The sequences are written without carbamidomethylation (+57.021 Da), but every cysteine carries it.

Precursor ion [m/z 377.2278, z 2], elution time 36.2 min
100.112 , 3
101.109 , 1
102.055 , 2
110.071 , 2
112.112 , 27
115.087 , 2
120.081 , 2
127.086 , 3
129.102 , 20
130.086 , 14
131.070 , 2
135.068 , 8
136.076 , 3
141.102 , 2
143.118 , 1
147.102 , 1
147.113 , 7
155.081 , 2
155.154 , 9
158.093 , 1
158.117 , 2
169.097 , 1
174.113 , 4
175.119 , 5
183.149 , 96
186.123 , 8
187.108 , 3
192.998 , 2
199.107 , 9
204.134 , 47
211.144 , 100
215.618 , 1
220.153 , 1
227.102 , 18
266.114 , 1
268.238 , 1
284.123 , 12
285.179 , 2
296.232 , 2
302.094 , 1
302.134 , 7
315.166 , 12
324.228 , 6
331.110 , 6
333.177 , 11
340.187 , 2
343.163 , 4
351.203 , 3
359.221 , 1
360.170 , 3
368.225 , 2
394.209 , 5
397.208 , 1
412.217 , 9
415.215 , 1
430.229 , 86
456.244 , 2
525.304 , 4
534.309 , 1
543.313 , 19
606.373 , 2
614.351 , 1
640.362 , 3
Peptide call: [+26.0157]-LAIPEGK (90%)
Calculated mass: 752.4432 Da | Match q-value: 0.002 | Source protein: Apolipoprotein B-100 (APOB, P04114) | Residues: 133-139 | Order not fixed by the main ion series: none
Labelled peaks: y1+ +K 147.113; y2+ +G 204.134; y3+ +E 333.177; y4+ +P 430.229; y4++ 215.618; y5+ +I 543.313; y6+ +A 614.351; b2+ +[+26.0157]-LA 211.144; b3+ +I 324.228; y1-H2O+ 129.102; y1-NH3+ 130.086; y2-H2O+ 186.123; y2-NH3+ 187.108; y3-H2O+ 315.166; y4-H2O+ 412.217; y5-H2O+ 525.304; a1+ 112.112; a2+ 183.149; a3+ 296.232; p-H2O++ 368.225; internal-PE-CO 199.107; internal-PE 227.102; internal-PEG-H2O 266.114; internal-PEG 284.123; internal-IPE 340.187; internal-IPEG 397.208; Imm-K 101.109; Imm-E 102.055

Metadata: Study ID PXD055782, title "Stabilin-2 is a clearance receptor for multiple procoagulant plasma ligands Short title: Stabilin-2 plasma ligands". The material is from Homo sapiens. The study looks for plasma proteins cleared by the receptor stabilin-2, whose damaging variants are linked to venous thrombosis. Cells stably expressing stabilin-2 fused to TurboID were incubated with human plasma and biotin. Biotinylated proteins from endocytic vesicles were purified on streptavidin and identified by mass spectrometry to find stabilin-2 specific ligands. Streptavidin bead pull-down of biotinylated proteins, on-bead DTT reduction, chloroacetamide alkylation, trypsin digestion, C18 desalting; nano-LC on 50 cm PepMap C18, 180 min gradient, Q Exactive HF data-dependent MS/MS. Conditions of this sample: material: cultured cells incubated with human plasma; treatment: human plasma and biotin (TurboID proximity labeling); extract: streptavidin pull-down of biotinylated proteins. The sample was digested using trypsin. Precursor fragmentation: HCD.